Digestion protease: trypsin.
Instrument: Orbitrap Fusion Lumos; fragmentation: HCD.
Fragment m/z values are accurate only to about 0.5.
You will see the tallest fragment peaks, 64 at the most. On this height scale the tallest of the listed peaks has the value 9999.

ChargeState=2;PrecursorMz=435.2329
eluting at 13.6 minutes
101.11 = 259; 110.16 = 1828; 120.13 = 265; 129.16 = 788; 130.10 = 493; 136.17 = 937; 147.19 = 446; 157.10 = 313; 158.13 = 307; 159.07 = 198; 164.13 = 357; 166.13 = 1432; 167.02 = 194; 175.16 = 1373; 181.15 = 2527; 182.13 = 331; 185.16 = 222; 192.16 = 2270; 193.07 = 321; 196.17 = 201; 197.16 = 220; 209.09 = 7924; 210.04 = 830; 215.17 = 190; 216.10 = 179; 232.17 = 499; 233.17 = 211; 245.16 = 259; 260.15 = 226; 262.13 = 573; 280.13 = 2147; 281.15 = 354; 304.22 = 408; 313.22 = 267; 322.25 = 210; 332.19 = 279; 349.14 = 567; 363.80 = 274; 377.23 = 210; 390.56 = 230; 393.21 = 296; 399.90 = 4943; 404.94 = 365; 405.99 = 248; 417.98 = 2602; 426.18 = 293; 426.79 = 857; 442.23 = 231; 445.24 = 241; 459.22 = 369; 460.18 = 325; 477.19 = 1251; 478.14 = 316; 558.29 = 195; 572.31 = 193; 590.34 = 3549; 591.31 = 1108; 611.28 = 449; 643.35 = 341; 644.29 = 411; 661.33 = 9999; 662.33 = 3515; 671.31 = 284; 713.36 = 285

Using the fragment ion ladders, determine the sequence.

With a charge of 2+, the precursor at m/z 435.2329 amounts to 868.451 Da as a neutral molecule.

y ions: C-terminus first, starting mass water plus a proton (19.018):
y1 175.16: +156.14 = R
y3 349.14: +173.98 = a mass that would fit S + S
y4 477.19: +128.05 = K/Q
y5 590.34: +113.15 = L/I
y6 661.33: +70.99 = A
From the final y ion to the full peptide (MH+): 208.13 = maybe A + H; order not shown

b series (read from the N-terminus; start 1.007, a proton):
b2 209.09: +208.08 = maybe A + H; order not shown
b3 280.13: +71.04 = A
b4 393.21: +113.08 = L/I

That gives <gap 208.08>AL(K/Q)<gap 173.98>R; these steps do not settle the rest. Mass does not tell L from I, so L stands for either.

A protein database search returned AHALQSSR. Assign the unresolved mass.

The gap of 208.08 is AH, calculated 208.096.
The gap of 173.98 is SS, calculated 174.064.
Its calculated mass is 868.452 Da, and the precursor gives 868.451.

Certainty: confident
Fragment matches: 175.16 (y1+ +R); 349.14 (y3+ +SS); 477.19 (y4+ +Q); 590.34 (y5+ +L); 661.33 (y6+ +A); 399.90 (y7++ +H); 209.09 (b2+ +AH); 280.13 (b3+ +A); 393.21 (b4+ +L); 157.10 (y1-H2O+); 245.16 (y2-NH3+); 332.19 (y3-NH3+); 459.22 (y4-H2O+); 572.31 (y5-H2O+); 643.35 (y6-H2O+); 644.29 (y6-NH3+); 181.15 (a2+); 110.16 (imm H); 478.14 (y4+ M+1); 662.33 (y6+ M+1)